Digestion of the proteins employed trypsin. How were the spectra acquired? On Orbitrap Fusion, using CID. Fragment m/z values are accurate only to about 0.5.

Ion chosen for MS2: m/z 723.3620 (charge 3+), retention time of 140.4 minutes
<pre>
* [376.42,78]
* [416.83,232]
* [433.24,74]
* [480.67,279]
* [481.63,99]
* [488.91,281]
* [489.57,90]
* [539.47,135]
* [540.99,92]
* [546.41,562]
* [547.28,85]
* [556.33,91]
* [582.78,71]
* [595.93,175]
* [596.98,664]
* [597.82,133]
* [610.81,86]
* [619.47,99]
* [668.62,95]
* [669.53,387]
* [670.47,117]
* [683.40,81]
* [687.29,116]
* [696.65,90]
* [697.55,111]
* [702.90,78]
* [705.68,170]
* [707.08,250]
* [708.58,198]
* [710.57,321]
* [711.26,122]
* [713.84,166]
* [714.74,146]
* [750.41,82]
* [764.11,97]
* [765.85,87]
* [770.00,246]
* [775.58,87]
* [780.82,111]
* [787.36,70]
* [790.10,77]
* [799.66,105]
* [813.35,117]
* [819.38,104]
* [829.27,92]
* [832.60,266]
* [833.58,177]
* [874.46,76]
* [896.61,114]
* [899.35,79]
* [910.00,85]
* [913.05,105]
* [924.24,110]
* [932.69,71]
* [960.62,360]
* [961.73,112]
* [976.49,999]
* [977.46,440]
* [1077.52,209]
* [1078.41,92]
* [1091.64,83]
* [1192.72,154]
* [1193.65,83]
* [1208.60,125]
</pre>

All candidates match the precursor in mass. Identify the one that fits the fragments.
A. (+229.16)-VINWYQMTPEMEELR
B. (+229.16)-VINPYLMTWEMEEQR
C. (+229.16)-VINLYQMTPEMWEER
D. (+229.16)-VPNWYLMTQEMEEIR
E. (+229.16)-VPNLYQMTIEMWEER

The answer is (+229.16)-VINLYQMTPEMWEER, option C.

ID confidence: 0.99
Fragment matches: y3 at 433.24 | y7^2+ at 488.91 | y8^2+ or b3-NH3 at 539.47 | b7^2+ at 546.41 | b3 at 556.33 | b8^2+ at 596.98 | y4 at 619.47 | b4 at 669.53 | b4 iso1 at 670.47 | y5 at 750.41 | b11^2+ at 775.58 | b5 at 832.60 | b5 iso1 at 833.58 | a6 at 932.69 | b6 at 960.62 | b6 iso1 at 961.73 | y7 at 976.49 | y7 iso1 at 977.46 | y8 at 1077.52 | y8 iso1 at 1078.41 | b7 at 1091.64 | b8 at 1192.72 | b8 iso1 at 1193.65 | y9 at 1208.60